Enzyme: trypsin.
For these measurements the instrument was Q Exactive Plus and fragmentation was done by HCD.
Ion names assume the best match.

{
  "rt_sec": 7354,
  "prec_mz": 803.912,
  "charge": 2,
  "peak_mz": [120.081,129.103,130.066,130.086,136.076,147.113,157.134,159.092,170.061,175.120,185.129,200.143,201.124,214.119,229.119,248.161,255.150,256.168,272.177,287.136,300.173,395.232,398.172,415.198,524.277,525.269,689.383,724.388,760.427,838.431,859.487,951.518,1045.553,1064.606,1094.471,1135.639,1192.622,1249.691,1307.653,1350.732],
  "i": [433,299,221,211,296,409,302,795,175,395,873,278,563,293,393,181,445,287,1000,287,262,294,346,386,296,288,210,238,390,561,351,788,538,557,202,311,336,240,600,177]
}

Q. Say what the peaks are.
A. 147.113: y1 | 689.383: y6 | 760.427: y7 | 859.487: y8 | 1045.553: y10 | 1192.622: y11 | 1307.653: y12 | 300.173: b2 | 415.198: b3 | 129.103: y1-H2O | 130.086: y1-NH3 | 272.177: a2 | 120.081: Imm-F | 159.092: Imm-W

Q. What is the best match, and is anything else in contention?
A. WLDFGEVATQEALK (99%)